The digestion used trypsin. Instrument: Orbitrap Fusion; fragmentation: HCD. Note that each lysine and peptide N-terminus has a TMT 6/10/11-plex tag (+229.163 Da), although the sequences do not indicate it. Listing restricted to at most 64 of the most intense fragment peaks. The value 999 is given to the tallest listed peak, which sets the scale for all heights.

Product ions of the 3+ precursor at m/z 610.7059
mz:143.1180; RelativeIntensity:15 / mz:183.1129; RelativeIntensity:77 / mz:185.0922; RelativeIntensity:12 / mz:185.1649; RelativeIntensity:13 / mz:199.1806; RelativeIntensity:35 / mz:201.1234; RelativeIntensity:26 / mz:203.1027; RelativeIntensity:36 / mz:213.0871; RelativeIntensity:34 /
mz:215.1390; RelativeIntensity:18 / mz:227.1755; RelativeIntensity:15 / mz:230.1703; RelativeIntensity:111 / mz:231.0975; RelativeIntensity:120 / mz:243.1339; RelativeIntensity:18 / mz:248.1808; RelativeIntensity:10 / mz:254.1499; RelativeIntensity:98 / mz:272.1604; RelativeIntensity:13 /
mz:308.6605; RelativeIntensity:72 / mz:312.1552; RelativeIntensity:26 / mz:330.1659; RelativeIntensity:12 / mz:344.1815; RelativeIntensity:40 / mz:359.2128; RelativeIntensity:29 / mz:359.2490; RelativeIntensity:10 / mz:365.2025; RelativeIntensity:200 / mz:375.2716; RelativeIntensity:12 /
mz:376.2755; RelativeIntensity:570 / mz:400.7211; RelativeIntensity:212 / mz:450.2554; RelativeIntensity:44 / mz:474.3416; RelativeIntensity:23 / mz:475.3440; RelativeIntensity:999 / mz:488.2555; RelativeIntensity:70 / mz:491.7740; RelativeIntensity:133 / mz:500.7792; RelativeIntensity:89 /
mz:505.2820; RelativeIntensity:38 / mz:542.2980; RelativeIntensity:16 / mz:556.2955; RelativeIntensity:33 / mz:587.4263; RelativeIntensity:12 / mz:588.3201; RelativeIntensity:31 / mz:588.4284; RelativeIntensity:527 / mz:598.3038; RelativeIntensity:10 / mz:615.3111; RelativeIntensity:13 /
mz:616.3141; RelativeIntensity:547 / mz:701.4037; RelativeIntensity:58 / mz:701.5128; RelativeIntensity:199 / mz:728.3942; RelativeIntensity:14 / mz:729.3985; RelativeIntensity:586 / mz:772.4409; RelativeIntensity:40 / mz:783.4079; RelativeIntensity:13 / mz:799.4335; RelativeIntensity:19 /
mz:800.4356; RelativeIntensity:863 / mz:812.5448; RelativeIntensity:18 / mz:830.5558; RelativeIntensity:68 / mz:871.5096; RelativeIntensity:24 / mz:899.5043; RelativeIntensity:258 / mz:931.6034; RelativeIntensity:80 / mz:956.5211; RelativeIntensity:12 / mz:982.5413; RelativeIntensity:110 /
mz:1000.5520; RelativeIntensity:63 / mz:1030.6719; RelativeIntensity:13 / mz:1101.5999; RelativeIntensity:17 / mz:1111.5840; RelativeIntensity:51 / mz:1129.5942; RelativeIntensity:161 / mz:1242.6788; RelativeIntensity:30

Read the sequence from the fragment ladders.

With m/z 610.7059 and charge 3+, the precursor has a neutral mass of 1829.096 Da.

Series: y; read from: C-terminus; start: water plus a proton (19.018):
y1 376.2755: +357.2577 = K(+229.16)
y2 475.3440: +99.0685 = V
y3 588.4284: +113.0844 = L/I
y4 701.5128: +113.0844 = L/I
y5 830.5558: +129.0430 = E
y6 931.6034: +101.0476 = T
y7 1030.6719: +99.0685 = V
Spacing between the final y ion and MH+: 799.43 = a gap of unknown composition

b series, reading in from the N-terminus, initial value a proton (1.007):
b1 359.2128: +358.2055 = E with the terminal +229.16
b2 488.2555: +129.0427 = E
b3 616.3141: +128.0586 = Q
b4 729.3985: +113.0844 = L/I
b5 800.4356: +71.0371 = A
b6 899.5043: +99.0687 = V
b7 1000.5520: +101.0477 = T
b8 1129.5942: +129.0422 = E
b9 1242.6788: +113.0846 = L/I
Delta (MH+ - H2O - last b): 569.41 = a gap of unknown composition

The matched peptide is EEQLAVTELIVK, calculated mass 1829.092 Da. Telling L from I takes more than these masses.

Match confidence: 0.99
Fragment assignments: 376.28 -> y1 | 475.34 -> y2 | 588.43 -> y3 | 701.51 -> y4 | 830.56 -> y5 | 931.60 -> y6 | 1030.67 -> y7 | 359.21 -> b1 | 488.26 -> b2 | 616.31 -> b3 | 729.40 -> b4 | 800.44 -> b5 | 899.50 -> b6 | 1000.55 -> b7 | 1129.59 -> b8 | 1242.68 -> b9 | 359.25 -> y1-NH3 | 812.54 -> y5-H2O | 598.30 -> b3-H2O | 783.41 -> b5-NH3 | 982.54 -> b7-H2O | 1111.58 -> b8-H2O | 588.32 -> a3 | 701.40 -> a4 | 772.44 -> a5 | 871.51 -> a6 | 1101.60 -> a8 | 183.11 -> VT-H2O internal | 199.18 -> LI-CO internal | 201.12 -> VT internal | 203.10 -> TE-CO internal | 213.09 -> TE-H2O internal | 215.14 -> EL-CO internal | 227.18 -> LI internal | 231.10 -> TE internal | 243.13 -> EL internal | 254.15 -> AVT-H2O internal | 272.16 -> AVT internal | 312.16 -> VTE-H2O internal | 330.17 -> VTE internal | 344.18 -> TEL internal | 230.17 -> intact tag